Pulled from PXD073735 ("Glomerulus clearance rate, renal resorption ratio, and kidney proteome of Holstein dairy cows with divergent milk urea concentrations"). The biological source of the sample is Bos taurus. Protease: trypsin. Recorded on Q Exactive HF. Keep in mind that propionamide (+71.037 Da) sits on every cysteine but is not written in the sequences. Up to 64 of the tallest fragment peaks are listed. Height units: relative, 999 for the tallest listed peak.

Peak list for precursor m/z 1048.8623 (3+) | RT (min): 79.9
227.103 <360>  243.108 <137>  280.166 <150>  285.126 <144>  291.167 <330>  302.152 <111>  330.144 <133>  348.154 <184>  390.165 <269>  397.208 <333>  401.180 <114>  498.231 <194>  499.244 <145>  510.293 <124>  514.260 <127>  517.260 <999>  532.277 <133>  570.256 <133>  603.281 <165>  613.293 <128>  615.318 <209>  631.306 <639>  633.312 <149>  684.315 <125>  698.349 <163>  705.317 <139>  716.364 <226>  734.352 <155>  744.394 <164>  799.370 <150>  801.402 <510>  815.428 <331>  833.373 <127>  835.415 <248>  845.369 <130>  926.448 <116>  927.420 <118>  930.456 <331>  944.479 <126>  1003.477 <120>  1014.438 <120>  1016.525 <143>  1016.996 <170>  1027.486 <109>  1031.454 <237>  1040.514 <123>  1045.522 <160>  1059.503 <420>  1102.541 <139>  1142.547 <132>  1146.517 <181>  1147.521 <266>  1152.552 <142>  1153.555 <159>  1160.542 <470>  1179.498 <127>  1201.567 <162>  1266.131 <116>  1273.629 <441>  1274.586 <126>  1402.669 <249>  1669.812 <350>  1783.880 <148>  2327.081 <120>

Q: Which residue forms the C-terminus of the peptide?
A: That is lysine (K).

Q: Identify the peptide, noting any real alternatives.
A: EAFALTTVETGIQNPGLELTEEGINPEGSK
Confidence in the match: 99%

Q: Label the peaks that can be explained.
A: {"227.103": "int PE", "243.108": "int QN", "291.167": "y3", "330.144": "b3-18", "348.154": "b3", "397.208": "int PGLE", "401.180": "b4-18", "499.244": "y5-18", "510.293": "int PGLEL", "514.260": "b5-18", "517.260": "y5", "532.277": "b5", "613.293": "y6-18", "615.318": "b6-18", "631.306": "y6", "633.312": "b6", "716.364": "b7-18", "744.394": "y7", "801.402": "y8", "815.428": "b8-18", "835.415": "y16(2+)", "930.456": "y9", "944.479": "b9-18", "1045.522": "b10-18", "1059.503": "y10", "1102.541": "b11-18", "1142.547": "y11-18", "1160.542": "y11", "1273.629": "y12", "1402.669": "y13", "1669.812": "y16", "1783.880": "y17"}

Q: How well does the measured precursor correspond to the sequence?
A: From the calculated m/z, 1048.8576, an error of +4.5 ppm follows.

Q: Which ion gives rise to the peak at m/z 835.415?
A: The peak at m/z 835.415 is assigned to y16(2+), which represents the last 16 residues (PGLELTEEGINPEGSK), charge 2+.

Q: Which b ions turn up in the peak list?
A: b3, b5 and b6.

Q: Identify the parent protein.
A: Sodium/nucleoside cotransporter (SLC28A2, F1N428), residues 8 to 37.